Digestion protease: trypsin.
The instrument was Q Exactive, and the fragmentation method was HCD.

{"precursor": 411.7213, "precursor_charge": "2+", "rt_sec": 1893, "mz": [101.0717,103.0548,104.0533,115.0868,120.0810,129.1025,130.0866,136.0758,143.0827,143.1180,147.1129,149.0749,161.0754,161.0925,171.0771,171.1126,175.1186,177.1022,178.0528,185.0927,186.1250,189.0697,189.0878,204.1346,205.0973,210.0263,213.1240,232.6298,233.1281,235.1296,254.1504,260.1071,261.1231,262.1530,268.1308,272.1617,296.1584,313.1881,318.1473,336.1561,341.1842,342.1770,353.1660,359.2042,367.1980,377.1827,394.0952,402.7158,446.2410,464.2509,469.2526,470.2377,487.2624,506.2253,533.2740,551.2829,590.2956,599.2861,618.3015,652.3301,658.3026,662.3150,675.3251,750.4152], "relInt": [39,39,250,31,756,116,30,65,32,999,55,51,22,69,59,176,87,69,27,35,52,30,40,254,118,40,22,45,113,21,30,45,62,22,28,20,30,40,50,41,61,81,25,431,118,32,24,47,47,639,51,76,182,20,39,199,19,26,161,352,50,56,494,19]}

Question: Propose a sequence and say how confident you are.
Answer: GLTSPYGK
Probability correct: 99%

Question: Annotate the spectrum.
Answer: 129.1025 -> y_1-H2O | 130.0866 -> y_1-NH3 | 136.0758 -> imm. Y | 143.1180 -> a_2 | 147.1129 -> y_1 | 161.0925 -> int. TS-CO | 171.0771 -> int. TS-H2O | 171.1126 -> b_2 | 185.0927 -> int. SP | 186.1250 -> y_2-H2O | 189.0878 -> int. TS | 204.1346 -> y_2 | 232.6298 -> y_4++ | 233.1281 -> int. PY-CO | 254.1504 -> b_3-H2O | 261.1231 -> int. PY | 272.1617 -> b_3 | 318.1473 -> int. PYG | 341.1842 -> b_4-H2O | 367.1980 -> y_3 | 402.7158 -> p-H2O++ | 446.2410 -> y_4-H2O | 464.2509 -> y_4 | 533.2740 -> y_5-H2O | 551.2829 -> y_5 | 652.3301 -> y_6

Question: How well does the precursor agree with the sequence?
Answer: -0.3 ppm, based on a calculated m/z of 411.7214.

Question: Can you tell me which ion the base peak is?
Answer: The peak at m/z 143.1180 belongs to a_2, i.e. the first 2 residues (GL), charge 1+, minus CO.